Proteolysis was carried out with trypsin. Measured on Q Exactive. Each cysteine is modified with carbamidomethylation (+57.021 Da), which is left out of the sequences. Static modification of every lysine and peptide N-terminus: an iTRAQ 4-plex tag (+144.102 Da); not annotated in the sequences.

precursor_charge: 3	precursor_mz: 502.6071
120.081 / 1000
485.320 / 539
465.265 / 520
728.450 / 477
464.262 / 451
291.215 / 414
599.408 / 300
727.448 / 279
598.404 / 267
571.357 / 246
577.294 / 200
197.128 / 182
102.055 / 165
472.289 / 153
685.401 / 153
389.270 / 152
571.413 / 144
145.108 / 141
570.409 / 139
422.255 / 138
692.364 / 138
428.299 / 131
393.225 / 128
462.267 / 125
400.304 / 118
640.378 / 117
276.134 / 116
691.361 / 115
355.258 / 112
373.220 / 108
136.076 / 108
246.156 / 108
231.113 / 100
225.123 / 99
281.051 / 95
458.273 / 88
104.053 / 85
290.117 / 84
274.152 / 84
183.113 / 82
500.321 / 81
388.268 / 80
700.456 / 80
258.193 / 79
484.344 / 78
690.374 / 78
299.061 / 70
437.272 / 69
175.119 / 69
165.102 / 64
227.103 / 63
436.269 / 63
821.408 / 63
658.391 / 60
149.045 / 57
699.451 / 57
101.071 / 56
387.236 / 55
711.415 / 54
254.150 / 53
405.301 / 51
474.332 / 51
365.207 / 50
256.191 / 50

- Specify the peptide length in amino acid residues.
  12 residues.

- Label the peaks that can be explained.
  b4 at 571.357; y5 at 577.294; imm. E at 102.055; b3 at 472.289; b5 at 685.401; tag ion at 145.108; y4 at 462.267; b2 at 373.220; a1 at 246.156; imm. M at 104.053; b1 at 274.152; y6 at 690.374; y1 at 175.119

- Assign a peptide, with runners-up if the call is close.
  EVVVNMLN[Deamidated]SLSR [0.99]

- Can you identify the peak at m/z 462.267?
  The ion at m/z 462.267 is y4, corresponding to the last 4 residues (SLSR), charge 1+.

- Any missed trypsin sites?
  No site was missed.